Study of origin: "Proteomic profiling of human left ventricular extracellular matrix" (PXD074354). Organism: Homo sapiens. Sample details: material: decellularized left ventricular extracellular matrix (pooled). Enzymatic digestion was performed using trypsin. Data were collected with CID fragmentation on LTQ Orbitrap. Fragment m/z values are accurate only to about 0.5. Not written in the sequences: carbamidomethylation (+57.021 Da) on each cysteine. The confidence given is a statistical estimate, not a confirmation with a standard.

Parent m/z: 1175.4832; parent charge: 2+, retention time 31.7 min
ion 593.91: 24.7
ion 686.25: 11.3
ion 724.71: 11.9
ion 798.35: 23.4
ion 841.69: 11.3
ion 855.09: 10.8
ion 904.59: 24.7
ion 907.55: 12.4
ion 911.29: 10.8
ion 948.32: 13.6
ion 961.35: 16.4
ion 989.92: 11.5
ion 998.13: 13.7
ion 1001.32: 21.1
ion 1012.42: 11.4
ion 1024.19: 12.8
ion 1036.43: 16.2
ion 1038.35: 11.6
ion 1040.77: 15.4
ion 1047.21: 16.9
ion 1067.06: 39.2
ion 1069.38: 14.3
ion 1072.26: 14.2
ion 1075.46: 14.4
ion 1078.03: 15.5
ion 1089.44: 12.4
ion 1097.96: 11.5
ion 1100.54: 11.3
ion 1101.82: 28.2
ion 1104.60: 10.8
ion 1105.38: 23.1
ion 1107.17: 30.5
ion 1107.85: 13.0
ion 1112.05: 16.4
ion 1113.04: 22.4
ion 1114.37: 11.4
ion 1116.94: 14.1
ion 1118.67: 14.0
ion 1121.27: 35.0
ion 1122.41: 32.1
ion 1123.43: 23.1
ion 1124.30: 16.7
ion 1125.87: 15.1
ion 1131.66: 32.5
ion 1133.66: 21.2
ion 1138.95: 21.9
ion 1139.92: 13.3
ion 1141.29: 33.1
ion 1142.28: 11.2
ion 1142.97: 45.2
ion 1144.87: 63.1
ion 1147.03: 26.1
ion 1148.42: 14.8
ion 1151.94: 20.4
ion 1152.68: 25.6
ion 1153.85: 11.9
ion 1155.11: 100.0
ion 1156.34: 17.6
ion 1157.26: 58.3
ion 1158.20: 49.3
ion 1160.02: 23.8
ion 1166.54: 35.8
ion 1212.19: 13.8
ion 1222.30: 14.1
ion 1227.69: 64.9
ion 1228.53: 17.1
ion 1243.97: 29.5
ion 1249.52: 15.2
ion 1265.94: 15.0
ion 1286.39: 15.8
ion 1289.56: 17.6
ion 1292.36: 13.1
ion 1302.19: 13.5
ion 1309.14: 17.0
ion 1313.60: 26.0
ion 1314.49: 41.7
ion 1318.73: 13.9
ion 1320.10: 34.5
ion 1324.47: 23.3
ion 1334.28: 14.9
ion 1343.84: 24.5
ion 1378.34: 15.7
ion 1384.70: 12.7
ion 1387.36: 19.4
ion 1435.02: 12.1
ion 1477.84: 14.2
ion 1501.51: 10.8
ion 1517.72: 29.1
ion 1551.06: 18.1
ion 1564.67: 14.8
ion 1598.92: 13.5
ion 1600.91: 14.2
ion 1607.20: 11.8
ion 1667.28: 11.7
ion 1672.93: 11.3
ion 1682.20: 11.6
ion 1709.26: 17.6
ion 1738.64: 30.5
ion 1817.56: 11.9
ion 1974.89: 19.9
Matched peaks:
mz,ion
1227.69,y12
1314.49,y13
1166.54,precursor-H2O++
1107.17,y23++
1738.64,y17
1105.38,b12-H2O
1228.53,y12 13C
1036.43,b11
1564.67,y15
Sequences that fit:
* HGSGSGQ[+0.9840]SSSYSPYGSGSGWSSSR [likely]
Measured neutral mass: 2348.952 Da